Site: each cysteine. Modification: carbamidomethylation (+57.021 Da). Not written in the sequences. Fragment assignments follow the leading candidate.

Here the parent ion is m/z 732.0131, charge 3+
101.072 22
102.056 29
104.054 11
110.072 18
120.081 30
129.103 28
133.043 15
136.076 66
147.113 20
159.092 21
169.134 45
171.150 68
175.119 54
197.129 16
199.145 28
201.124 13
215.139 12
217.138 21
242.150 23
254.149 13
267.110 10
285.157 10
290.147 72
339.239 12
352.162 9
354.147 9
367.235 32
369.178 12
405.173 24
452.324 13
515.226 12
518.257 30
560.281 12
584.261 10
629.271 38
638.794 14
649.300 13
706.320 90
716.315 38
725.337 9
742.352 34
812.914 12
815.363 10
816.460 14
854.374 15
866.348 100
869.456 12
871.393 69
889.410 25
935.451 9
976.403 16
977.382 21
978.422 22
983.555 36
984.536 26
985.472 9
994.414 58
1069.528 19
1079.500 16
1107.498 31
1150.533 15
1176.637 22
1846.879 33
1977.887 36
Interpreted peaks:
101.072	Q immonium
102.056	E immonium
104.054	M immonium
133.043	C(cam) immonium
136.076	Y immonium
169.134	internal-VP-CO
171.150	a2
175.119	y1
197.129	internal-VP
199.145	b2
242.150	internal-IQ
254.149	internal-VPG
290.147	y2
405.173	y3
518.257	y4
649.300	y5
706.320	y6
866.348	y7
976.403	y8-H2O
977.382	y8-NH3
994.414	y8
1069.528	b10-H2O
1107.498	y9
1977.887	y17-H2O
First choice: VVPGTNYNLEIQCGMIDDR
Est. probability: 99%
Modified residues: only the fixed ones; Elemental formula: C92H148N26O32S2; Theoretical neutral mass: 2193.0194 Da; Explained intensity: 54%; Taxon: Trypanosoma brucei; Precursor neutral mass: 2193.017 Da; Residues the ladder does not order: P3-E10

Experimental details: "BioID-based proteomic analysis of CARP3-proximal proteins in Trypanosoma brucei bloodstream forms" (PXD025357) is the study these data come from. The sample was taken from Trypanosoma brucei. Sample conditions: material: cells; time: bloodstream form. The protein sample was treated with trypsin for digestion. Acquired on Q Exactive. Fragment m/z values are singly charged equivalents where a charge could be assigned, and as recorded otherwise.